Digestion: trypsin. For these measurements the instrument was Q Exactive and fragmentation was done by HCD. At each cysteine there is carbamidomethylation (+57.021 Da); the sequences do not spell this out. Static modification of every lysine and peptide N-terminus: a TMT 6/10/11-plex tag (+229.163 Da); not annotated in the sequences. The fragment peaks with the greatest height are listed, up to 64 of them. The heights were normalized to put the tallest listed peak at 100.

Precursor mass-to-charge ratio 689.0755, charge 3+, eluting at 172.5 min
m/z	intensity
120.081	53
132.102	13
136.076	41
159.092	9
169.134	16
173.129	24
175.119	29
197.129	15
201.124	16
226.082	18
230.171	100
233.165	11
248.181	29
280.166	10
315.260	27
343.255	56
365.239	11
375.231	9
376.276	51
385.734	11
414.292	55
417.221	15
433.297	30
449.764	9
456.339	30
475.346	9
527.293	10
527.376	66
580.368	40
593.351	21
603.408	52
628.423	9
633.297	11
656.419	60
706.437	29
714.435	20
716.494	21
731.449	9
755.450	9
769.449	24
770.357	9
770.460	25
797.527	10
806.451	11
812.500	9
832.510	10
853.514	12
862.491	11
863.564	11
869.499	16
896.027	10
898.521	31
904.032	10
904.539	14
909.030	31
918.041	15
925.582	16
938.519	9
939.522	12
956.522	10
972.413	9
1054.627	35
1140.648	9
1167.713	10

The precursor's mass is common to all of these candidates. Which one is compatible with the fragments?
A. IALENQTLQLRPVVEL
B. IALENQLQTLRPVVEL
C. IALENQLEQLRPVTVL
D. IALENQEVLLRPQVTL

IALENQLEQLRPVTVL, candidate C. Totals of matched b and y ions: 10 for A, 11 for B, 14 for C and 8 for D.

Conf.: 99%
Fragment annotation: 132.102: y1; 230.171: cleaved tag; 315.260: a1; 343.255: b1; 414.292: b2; 527.293: internal EQLR; 527.376: b3; 628.423: a4; 656.419: b4; 769.449: b11^2+; 770.460: b5; 797.527: y7; 898.521: b6; 909.030: b14-H2O^2+; 918.041: b14^2+; 925.582: y8; 1054.627: y9; 1140.648: b8; 1167.713: y10